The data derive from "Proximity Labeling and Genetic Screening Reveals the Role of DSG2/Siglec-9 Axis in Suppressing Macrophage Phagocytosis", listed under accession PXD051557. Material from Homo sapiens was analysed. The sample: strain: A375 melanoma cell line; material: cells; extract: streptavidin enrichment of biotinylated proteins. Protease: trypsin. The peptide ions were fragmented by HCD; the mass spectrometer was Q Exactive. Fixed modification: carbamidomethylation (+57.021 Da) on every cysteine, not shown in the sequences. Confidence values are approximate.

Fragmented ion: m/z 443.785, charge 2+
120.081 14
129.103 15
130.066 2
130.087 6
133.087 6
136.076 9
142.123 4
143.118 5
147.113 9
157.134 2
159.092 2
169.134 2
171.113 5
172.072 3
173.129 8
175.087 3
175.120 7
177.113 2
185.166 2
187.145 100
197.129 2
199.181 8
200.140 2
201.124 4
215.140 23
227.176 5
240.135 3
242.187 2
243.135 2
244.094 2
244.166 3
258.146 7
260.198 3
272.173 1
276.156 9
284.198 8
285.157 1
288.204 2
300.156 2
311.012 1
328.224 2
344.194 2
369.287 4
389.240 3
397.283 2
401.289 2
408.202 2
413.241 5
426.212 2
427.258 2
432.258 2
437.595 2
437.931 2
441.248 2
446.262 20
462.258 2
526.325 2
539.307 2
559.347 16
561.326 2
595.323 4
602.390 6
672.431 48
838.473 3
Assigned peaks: [(147.113, "y1+"), (260.198, "y2+"), (446.262, "y4+"), (559.347, "y5+"), (672.431, "y6+"), (215.140, "b2+"), (328.224, "b3+"), (129.103, "y1-H2O+"), (130.087, "y1-NH3+"), (242.187, "y2-H2O+"), (197.129, "b2-H2O+"), (187.145, "a2+"), (199.181, "internal LI-CO"), (227.176, "internal LI"), (300.156, "internal LDA"), (413.241, "internal ILDA")]
Peptide: TLILDALK 0.99
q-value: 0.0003
Protein: Transcription factor HES-1 (HES1, Q14469)
Organism: Homo sapiens
Observed mass: 885.555 Da
Order not fixed by the main ion series: T1-L2, D5-A6